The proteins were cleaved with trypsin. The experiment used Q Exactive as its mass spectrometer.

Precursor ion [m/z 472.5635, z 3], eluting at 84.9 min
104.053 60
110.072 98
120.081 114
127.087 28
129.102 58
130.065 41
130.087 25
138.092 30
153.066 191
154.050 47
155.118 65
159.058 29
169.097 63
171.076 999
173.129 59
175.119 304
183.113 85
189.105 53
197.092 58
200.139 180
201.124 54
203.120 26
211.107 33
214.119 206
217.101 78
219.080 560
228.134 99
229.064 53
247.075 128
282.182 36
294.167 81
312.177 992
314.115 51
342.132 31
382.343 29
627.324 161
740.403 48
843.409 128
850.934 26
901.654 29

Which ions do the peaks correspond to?
175.12 -> y1 +R, 312.18 -> y2 +H, 627.32 -> y5 +SLD, 740.40 -> y6 +L, 843.41 -> y7 +C, 247.08 -> b2 +DM, 294.17 -> y2-H2O, 229.06 -> b2-H2O, 219.08 -> a2, 173.13 -> int LS-CO, 183.11 -> int LS-H2O, 189.11 -> int LC-CO, 200.14 -> int NL-CO, 201.12 -> int LS, 214.12 -> int VN, 217.10 -> int LC, 228.13 -> int NL, 104.05 -> M immonium, 110.07 -> H immonium

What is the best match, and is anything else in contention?
DMVNLCLSLDHR (prob. 0.99)

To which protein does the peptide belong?
Dihydrolipoamide acetyltransferase component of pyruvate dehydrogenase complex (BG04_1355, A0A0B6AQP5), residues 379 to 390.